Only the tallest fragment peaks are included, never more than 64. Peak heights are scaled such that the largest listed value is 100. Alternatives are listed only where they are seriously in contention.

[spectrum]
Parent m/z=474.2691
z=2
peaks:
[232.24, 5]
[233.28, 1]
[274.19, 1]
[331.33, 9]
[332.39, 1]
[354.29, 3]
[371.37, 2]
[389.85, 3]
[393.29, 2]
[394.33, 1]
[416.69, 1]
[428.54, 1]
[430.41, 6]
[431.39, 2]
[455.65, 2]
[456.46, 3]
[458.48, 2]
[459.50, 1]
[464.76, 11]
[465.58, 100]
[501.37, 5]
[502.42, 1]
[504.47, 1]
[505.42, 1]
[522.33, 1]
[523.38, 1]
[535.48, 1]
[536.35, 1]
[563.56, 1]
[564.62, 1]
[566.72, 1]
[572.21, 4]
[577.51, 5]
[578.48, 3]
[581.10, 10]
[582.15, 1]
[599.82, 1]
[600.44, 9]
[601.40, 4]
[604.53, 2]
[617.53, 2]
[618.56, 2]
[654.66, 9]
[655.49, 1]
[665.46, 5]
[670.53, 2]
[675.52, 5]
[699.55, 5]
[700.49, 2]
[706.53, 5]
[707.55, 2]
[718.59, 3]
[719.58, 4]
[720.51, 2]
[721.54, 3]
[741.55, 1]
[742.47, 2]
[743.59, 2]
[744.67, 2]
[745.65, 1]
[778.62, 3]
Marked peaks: 232.24 = y2 | 331.33 = y3 | 354.29 = b3-NH3 | 371.37 = b3 | 430.41 = y4 | 431.39 = y4 isotope | 465.58 = p-H2O^2 | 501.37 = b4-NH3 | 502.42 = b4-NH3 isotope | 577.51 = y5 | 600.44 = b5-NH3 | 601.40 = b5-NH3 isotope | 617.53 = b5 | 699.55 = b6-NH3 | 700.49 = b6-NH3 isotope | 706.53 = y6 | 707.55 = y6 isotope
Sequence: QLEFVVGR, confident
Elemental formula: C43H70N12O12
Theoretical neutral mass: 946.5236 Da
Share of listed intensity explained: 61%
Protein: Alpha-mannosidase (SELMODRAFT_120549, D8SMM2)
Protein's organism: Selaginella moellendorffii
Order not shown by the fragments: Q1-L2, G7-R8

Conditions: Biological source: Selaginella moellendorffii. The sample: run type: fraction series; material: green tissue; extract: native protein extract, size exclusion chromatography; fraction: SEC fraction 20. The protease used was trypsin. Instrument: Orbitrap Fusion Lumos. MS2 resolution: low (0.5 m/z tolerance).